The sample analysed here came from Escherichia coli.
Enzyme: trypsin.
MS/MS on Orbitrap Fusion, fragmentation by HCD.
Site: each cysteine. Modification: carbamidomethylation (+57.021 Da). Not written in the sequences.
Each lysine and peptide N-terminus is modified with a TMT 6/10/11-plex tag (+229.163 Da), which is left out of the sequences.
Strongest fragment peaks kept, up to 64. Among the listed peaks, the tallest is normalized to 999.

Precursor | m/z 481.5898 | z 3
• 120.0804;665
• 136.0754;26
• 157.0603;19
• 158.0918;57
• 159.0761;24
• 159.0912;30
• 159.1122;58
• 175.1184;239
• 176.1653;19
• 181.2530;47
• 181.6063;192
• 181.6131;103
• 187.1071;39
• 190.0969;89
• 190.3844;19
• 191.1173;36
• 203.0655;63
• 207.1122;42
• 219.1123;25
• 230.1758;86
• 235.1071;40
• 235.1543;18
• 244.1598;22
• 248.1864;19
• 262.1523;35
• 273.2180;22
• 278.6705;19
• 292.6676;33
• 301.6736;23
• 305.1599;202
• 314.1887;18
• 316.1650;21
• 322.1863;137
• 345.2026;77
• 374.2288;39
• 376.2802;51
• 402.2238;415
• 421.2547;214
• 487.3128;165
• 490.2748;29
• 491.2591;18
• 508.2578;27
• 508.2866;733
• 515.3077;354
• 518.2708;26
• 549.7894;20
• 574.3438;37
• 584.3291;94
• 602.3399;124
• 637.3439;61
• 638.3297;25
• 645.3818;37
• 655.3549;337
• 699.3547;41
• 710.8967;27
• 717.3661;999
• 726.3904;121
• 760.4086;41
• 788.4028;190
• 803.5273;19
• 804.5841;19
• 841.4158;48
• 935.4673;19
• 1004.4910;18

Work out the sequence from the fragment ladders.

Precursor m/z 481.5898, charge 3+, neutral mass 1441.748 Da.

Reading from the C-terminal end, the y series starts at water plus a proton (19.018):
y1 175.1184: +156.1006 = R
y2 322.1863: +147.0679 = F
y3 421.2547: +99.0684 = V
y4 508.2866: +87.0319 = S
y5 655.3549: +147.0683 = F
y6 726.3904: +71.0355 = A
y7 841.4158: +115.0254 = D
The whole peptide (MH+) lies 601.34 above the last y ion, matching maybe W + W, after taking off the terminal +229.16

b-ion series, N-terminus onward, starting at 1.007 (a proton):
b1 345.2026: +344.1953 = D with the terminal +229.16
b2 402.2238: +57.0212 = G
b3 515.3077: +113.0839 = L/I
b4 602.3399: +87.0322 = S
b5 717.3661: +115.0262 = D
b6 788.4028: +71.0367 = A
b7 935.4673: +147.0645 = F

The spectrum matches DGLSDAFSVFR, whose calculated mass is 1441.740 Da. These steps cannot tell L from I.

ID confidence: confident, 99%
Marked peaks:
717.37  b5
508.29  y4
120.08  Imm-F
402.22  b2
515.31  b3
655.35  y5
175.12  y1
421.25  y3
305.16  y2-NH3
788.40  b6
487.31  a3
322.19  y2
602.34  b4
726.39  y6
584.33  b4-H2O
345.20  b1
203.07  int SD
637.34  y5-H2O
159.11  int SV-CO
158.09  y1-NH3
841.42  y7
207.11  int FS-CO
760.41  a6
699.35  b5-H2O
235.11  int FS
374.23  a2
187.11  int SV
574.34  a4
191.12  int AF-CO
490.27  y4-H2O
638.33  y5-NH3
219.11  int AF
549.79  y10++
935.47  b7
1004.49  b8-H2O
491.26  y4-NH3